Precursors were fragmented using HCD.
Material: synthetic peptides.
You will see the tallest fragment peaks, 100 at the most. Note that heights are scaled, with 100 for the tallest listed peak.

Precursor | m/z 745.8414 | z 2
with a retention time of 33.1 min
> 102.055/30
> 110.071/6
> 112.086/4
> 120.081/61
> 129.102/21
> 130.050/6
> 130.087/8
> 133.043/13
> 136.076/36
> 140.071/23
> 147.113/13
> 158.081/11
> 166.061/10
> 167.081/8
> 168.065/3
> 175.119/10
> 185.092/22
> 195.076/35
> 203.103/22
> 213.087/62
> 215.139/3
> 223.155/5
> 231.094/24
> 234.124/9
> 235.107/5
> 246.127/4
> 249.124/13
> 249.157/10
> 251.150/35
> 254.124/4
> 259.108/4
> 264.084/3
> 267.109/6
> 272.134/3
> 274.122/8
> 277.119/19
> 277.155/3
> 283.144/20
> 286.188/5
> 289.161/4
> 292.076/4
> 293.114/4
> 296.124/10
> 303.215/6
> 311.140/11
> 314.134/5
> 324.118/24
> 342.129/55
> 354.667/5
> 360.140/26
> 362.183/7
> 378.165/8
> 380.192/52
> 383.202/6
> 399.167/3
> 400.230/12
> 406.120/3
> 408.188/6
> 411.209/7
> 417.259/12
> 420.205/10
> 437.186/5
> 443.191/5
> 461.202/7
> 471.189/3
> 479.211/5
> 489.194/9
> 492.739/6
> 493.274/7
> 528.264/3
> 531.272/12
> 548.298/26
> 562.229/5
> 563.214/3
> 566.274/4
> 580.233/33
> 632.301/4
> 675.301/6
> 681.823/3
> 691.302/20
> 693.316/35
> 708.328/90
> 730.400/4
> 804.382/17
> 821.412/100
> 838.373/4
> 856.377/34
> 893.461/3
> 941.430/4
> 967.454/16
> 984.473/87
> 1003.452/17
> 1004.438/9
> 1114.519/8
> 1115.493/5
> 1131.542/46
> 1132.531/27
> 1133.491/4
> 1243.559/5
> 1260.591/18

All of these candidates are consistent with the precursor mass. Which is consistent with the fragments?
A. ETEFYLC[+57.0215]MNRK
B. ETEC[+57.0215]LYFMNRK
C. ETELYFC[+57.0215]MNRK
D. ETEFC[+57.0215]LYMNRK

ETEFYLC[+57.0215]MNRK, labeled A.

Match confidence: confident
Labelled peaks: y1 147.113; y2 303.215; y3 417.259; y4 548.298; y5 708.328; y5++ 354.667; y6 821.412; y6++ 411.209; y7 984.473; y7++ 492.739; y8 1131.542; y8++ 566.274; y9 1260.591; b2 231.094; b3 360.140; y1-H2O 129.102; y1-NH3 130.087; y2-NH3 286.188; y3-NH3 400.230; y4-NH3 531.272; y5-NH3 691.302; y6-NH3 804.382; y7-NH3 967.454; y8-NH3 1114.519; y9-NH3 1243.559; b2-H2O 213.087; b3-H2O 342.129; b4-H2O 489.194; a1 102.055; a2 203.103; int LC[+57.0215]-CO 246.127; int EF-CO 249.124; int EF-H2O 259.108; int C[+57.0215]M-CO 264.084; int LC[+57.0215] 274.122; int EF 277.119; int YL 277.155; int FY-CO 283.144; int C[+57.0215]M 292.076; int FY 311.140; int TEF 378.165; int C[+57.0215]MN 406.120; int YLC[+57.0215] 437.186; immonium R-NH3 112.086; immonium F 120.081; immonium C(cam) 133.043; immonium Y 136.076